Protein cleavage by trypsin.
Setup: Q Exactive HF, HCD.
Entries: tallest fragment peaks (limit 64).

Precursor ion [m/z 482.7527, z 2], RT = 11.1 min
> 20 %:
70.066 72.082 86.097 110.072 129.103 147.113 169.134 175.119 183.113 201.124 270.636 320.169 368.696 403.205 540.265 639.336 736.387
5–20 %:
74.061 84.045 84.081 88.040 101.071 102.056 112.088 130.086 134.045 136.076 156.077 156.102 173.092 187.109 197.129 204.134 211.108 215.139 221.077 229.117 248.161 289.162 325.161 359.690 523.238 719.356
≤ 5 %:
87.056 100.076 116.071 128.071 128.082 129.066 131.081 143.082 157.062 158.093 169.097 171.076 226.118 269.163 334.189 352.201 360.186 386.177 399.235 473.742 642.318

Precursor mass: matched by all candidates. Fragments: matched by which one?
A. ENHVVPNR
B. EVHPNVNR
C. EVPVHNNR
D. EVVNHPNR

EVPVHNNR, choice C. Counting the matched b and y ions gives 2 for A, 5 for B, 10 for C and 5 for D.

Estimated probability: 99%
Peak labels: 70.066 -> imm P, 72.082 -> imm V, 84.045 -> imm E-H2O, 87.056 -> imm N, 102.056 -> a1, 110.072 -> imm H, 112.088 -> imm R-NH3, 158.093 -> y1-NH3, 169.134 -> int(VP-CO), 175.119 -> y1, 197.129 -> int(VP), 201.124 -> a2, 211.108 -> b2-H2O, 229.117 -> b2, 270.636 -> y4^2+, 289.162 -> y2, 320.169 -> y5^2+, 334.189 -> int(PVH), 360.186 -> y6-NH3^2+, 368.696 -> y6^2+, 386.177 -> y3-NH3, 403.205 -> y3, 473.742 -> parent-H2O^2+, 523.238 -> y4-NH3, 540.265 -> y4, 639.336 -> y5, 719.356 -> y6-NH3, 736.387 -> y6